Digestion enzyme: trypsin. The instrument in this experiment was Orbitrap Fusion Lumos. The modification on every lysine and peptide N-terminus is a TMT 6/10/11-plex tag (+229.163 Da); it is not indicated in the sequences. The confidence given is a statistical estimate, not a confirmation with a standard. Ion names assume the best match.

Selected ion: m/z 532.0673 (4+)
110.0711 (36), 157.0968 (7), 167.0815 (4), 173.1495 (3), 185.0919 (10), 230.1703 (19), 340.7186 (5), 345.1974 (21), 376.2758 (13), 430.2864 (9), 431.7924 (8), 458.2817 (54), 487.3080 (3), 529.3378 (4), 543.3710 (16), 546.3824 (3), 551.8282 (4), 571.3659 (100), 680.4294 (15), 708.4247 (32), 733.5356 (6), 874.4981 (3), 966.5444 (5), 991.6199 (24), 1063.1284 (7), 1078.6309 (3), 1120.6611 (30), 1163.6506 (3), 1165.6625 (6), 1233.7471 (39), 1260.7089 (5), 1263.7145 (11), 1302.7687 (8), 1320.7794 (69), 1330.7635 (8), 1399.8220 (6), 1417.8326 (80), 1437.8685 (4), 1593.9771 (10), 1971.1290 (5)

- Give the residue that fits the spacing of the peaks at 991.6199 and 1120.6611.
  The spacing comes out at 129.0412. That corresponds to glutamate (E), residue mass 129.0426.

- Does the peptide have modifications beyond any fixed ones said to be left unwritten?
  No modification to report.

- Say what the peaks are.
  imm H 110.07
int(PS-CO) 157.10
int(PS-H2O) 167.08
int(PS) 185.09
tag ion 230.17
b1 345.20
y1 376.28
a2 430.29
y3^2 431.79
b2 458.28
y4-H2O^2 487.31
a3 543.37
y5-H2O^2 551.83
b3 571.37
a4 680.43
b4 708.42
y2 733.54
b6-H2O 874.50
y4 991.62
parent^2 1063.13
y5 1120.66
y6 1233.75
y7-H2O 1302.77
y7 1320.78
y8-H2O 1399.82
y8 1417.83

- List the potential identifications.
  DLLHPSLEEEKK
Chance of being right: 0.99

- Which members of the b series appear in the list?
  b1, b2, b3 and b4.